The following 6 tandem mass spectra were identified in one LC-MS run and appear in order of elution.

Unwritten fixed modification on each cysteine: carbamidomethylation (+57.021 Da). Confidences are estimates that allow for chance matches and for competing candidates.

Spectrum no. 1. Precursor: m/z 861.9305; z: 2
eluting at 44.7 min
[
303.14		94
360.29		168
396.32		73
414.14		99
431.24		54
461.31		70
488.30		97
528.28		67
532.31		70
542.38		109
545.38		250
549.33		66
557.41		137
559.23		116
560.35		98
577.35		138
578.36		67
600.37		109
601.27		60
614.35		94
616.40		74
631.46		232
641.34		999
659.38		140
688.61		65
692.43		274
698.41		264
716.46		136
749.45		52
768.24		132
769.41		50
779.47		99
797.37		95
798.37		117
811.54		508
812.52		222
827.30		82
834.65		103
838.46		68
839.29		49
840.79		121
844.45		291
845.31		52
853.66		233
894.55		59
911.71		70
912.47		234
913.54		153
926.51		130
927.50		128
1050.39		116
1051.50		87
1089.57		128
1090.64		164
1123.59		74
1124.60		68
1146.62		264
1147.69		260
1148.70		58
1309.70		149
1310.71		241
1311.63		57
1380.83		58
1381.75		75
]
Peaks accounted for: 303.14 [y2 +QR] | 600.37 [y5 +PSL] | 811.54 [y7 +PN] | 926.51 [y8 +D] | 1089.57 [y9 +Y] | 545.38 [y9++] | 1146.62 [y10 +G] | 1309.70 [y11 +Y] | 1380.83 [y12 +A] | 577.35 [b6] | 797.37 [b8 +GY] | 912.47 [b9 +D] | 1123.59 [b11 +PN] | 396.32 [b5-H2O] | 616.40 [b7-H2O] | 779.47 [b8-H2O] | 894.55 [b9-H2O] | 549.33 [a6] | 578.36 [b6 M+1] | 812.52 [y7 M+1] | 913.54 [b9 M+1]
Likeliest peptide: TGIAAYGYDPNPSLQR (99%)

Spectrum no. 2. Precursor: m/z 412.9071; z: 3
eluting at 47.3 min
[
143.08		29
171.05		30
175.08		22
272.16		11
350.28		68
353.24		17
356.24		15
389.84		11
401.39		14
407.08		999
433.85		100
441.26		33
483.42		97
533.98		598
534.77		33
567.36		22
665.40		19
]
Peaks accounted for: 175.08 [y1 +R] | 441.26 [y3 +EH] | 433.85 [y7++] | 483.42 [y8++ +V] | 533.98 [y9++ +T] | 171.05 [b2 +GL] | 272.16 [b3 +T] | 143.08 [a2] | 407.08 [prec-H2O+++]
Likeliest peptide: GLTVAQLLEHR (99%)
Organism: Cutibacterium granulosum

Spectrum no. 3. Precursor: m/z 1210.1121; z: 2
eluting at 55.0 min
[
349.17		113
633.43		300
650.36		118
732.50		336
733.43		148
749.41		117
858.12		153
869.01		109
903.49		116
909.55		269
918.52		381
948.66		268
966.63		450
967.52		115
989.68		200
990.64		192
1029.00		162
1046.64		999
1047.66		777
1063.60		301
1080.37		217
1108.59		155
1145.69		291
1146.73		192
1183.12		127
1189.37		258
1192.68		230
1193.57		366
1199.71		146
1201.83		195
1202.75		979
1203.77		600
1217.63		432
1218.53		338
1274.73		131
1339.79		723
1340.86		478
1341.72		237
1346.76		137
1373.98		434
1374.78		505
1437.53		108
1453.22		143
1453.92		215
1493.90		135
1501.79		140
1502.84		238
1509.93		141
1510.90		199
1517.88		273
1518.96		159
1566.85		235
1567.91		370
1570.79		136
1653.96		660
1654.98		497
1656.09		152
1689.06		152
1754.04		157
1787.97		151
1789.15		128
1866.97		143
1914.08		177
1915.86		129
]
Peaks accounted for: 349.17 [y3 +SSR] | 633.43 [y6 +NAV] | 732.50 [y7 +V] | 918.52 [y9 +SV] | 989.68 [y10 +A] | 1046.64 [y11 +G] | 1145.69 [y12 +V] | 1202.75 [y13 +G] | 1339.79 [y14 +H] | 1509.93 [y16 +GL] | 1566.85 [y17 +G] | 1653.96 [y18 +S] | 1866.97 [y20 +NV] | 967.52 [b11] | 1217.63 [b13 +LH] | 1274.73 [b14 +G] | 1501.79 [b17 +VGA] | 650.36 [b7-NH3] | 749.41 [b8-NH3] | 1063.60 [b12-NH3] | 1199.71 [b13-H2O] | 1570.79 [b18-H2O] | 733.43 [y7 M+1] | 1047.66 [y11 M+1] | 1146.73 [y12 M+1] | 1203.77 [y13 M+1] | 1218.53 [b13 M+1] | 1340.86 [y14 M+1] | 1654.98 [y18 M+1]
Likeliest peptide: FGGGAYNVSGGLHGVGASVVNAVSSR (99%)

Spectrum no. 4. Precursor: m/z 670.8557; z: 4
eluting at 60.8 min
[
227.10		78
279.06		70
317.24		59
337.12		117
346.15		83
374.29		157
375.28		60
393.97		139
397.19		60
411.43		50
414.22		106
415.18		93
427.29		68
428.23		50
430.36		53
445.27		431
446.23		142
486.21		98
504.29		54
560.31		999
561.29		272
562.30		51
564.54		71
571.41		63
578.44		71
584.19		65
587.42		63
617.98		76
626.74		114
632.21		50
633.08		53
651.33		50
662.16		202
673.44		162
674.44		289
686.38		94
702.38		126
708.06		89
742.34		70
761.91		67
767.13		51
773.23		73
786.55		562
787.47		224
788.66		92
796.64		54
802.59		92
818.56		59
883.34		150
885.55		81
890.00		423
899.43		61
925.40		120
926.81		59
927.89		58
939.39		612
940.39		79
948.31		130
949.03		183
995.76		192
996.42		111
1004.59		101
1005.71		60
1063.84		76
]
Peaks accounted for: 317.24 [y3 +VAK] | 374.29 [y4 +G] | 445.27 [y5 +A] | 560.31 [y6 +D] | 673.44 [y7 +I] | 786.55 [y8 +L] | 885.55 [y9 +V] | 761.91 [y14++] | 818.56 [y15++ +I] | 939.39 [y18++ +LGA] | 486.21 [b14+++] | 948.31 [b18++] | 1004.59 [b19++ +L] | 708.06 [b20+++ +I] | 427.29 [y5-H2O] | 346.15 [b3-H2O] | 504.29 [b5-H2O] | 899.43 [b9-H2O] | 995.76 [b19-H2O++] | 393.97 [y8++ or b8-H2O++] | 446.23 [y5 M+1] | 787.47 [y8 M+1]
Likeliest peptide: EFSSAGKPLGAICHGPWVLIDAGVAK (99%)

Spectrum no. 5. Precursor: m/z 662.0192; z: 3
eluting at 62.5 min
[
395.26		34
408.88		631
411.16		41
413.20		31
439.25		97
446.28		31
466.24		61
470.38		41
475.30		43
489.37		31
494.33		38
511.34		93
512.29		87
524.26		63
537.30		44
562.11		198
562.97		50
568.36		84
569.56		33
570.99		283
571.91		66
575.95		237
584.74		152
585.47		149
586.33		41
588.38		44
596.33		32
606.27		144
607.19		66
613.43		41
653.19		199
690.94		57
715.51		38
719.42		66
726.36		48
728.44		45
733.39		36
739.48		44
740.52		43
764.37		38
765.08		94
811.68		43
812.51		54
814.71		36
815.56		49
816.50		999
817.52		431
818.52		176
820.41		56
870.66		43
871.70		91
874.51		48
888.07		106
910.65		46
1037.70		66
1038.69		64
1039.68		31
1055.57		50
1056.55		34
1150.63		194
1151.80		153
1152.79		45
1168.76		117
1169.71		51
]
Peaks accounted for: 475.30 [y4] | 606.27 [y5 +M] | 719.42 [y6 +L] | 816.50 [y7 +P] | 408.88 [y7++] | 562.11 [y10++ +HGI] | 690.94 [y13++ +AAD] | 871.70 [y16++ +LTF] | 1055.57 [b10] | 1168.76 [b11 +I] | 584.74 [b11++] | 588.38 [y5-H2O] | 439.25 [b4-H2O] | 728.44 [b7-H2O] | 1150.63 [b11-H2O] | 607.19 [y5 M+1] | 817.52 [y7 M+1] | 1056.55 [b10 M+1] | 1151.80 [b11-H2O M+1] | 1169.71 [b11 M+1]
Likeliest peptide: EILTFAADHGIPLMQATR (99%)

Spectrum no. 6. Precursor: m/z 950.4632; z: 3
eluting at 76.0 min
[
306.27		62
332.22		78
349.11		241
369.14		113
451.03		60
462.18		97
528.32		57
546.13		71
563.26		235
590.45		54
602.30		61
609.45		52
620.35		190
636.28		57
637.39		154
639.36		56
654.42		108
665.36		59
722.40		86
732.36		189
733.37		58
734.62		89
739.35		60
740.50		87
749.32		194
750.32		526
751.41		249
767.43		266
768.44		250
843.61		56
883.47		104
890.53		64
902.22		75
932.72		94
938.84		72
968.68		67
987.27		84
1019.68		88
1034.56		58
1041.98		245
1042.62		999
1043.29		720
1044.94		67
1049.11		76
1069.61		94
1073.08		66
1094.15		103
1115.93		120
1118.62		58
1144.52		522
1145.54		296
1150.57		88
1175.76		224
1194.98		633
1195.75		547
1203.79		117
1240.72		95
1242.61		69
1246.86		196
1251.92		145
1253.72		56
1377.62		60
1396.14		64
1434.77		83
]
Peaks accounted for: 1240.72 [y11] | 1041.98 [y19++] | 1115.93 [y20++ +F] | 1144.52 [y21++ +G] | 1194.98 [y22++ +T] | 883.47 [y24+++ +FI] | 349.11 [b3 +SNF] | 462.18 [b4 +I] | 563.26 [b5 +T] | 620.35 [b6 +G] | 767.43 [b7 +F] | 890.53 [b17++] | 1073.08 [b20++ +LHD] | 332.22 [b3-NH3] | 602.30 [b6-H2O] | 749.32 [b7-H2O] | 750.32 [b7-NH3] | 1377.62 [b13-H2O] | 739.35 [a7] | 751.41 [b7-NH3 M+1]
Likeliest peptide: SNFITGFPGETDEDVAVLHDFLAQAR (90%)
Organism: Cutibacterium granulosum

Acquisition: This one is from Cutibacterium granulosum DSM 20700. For digestion, trypsin was used. Run on Orbitrap Fusion Lumos, fragmented with CID. Low-resolution MS/MS; allow 0.5 m/z on fragment masses.